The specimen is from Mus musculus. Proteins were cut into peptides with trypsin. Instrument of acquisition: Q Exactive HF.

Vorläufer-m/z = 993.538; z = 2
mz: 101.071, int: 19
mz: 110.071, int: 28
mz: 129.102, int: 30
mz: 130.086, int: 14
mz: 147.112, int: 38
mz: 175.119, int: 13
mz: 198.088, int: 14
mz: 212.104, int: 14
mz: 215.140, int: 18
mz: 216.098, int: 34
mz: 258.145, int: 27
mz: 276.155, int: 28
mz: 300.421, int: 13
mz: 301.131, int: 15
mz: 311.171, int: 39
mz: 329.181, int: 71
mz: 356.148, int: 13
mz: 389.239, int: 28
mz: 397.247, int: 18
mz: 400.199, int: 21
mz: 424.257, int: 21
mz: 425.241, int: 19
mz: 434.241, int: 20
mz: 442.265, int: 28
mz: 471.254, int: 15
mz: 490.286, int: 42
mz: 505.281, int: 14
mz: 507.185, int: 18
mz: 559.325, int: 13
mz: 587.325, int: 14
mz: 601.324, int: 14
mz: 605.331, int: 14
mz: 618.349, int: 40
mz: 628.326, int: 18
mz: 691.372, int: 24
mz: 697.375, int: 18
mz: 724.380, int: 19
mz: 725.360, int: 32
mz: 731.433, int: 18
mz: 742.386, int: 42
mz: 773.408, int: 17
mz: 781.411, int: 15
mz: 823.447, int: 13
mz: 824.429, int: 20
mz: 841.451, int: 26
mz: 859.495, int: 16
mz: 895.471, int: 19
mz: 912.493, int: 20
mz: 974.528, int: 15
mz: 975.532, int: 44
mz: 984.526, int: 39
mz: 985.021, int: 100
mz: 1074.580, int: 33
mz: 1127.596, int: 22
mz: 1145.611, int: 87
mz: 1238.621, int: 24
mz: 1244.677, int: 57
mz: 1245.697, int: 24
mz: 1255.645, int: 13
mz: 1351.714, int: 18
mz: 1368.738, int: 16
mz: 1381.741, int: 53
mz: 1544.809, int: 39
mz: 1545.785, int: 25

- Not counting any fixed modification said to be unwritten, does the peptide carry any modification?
  No.

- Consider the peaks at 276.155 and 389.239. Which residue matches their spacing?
  The gap equals 113.084 and corresponds to leucine or isoleucine (L/I), which has a residue mass of 113.084.

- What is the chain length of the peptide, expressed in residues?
  17 residues.

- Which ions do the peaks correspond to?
  y1 +K (147.112), y2 +E (276.155), y3 +L (389.239), y4 +T (490.286), y5 +Q (618.349), y6 +I (731.433), y7 +Q (859.495), y9 +SQ (1074.580), y10 +A (1145.611), y11 +V (1244.677), y12 +H (1381.741), y12++ (691.372), y13 +Y (1544.809), b2 +QS (216.098), b3 +L (329.181), b4 +I (442.265), b5 +Y (605.331), b6 +H (742.386), b7 +V (841.451), b8 +A (912.493), b10 +SQ (1127.596), b11 +Q (1255.645), b11++ (628.326), b12 +I (1368.738), y1-H2O (129.102), y1-NH3 (130.086), y2-H2O (258.145), y5-NH3 (601.324), b2-H2O (198.088), b3-H2O (311.171), b4-H2O (424.257), b4-NH3 (425.241), b5-H2O (587.325), b6-H2O (724.380), b6-NH3 (725.360), b7-H2O (823.447), b7-NH3 (824.429), b8-NH3 (895.471), b11-NH3 (1238.621), b12-NH3 (1351.714), a1 (101.071), precursor-H2O++ (984.526), precursor-NH3++ (985.021), TL internal (215.140), YH internal (301.131), YHV internal (400.199), QIQT internal (471.254), immonium H (110.071)

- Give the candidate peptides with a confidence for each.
    QSLIYHVASQQIQTLEK - 99%

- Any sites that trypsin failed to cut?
  None.

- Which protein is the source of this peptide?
  Glycine N-acyltransferase-like protein Keg1 (Keg1, Q9DCY0), residues 239 to 255.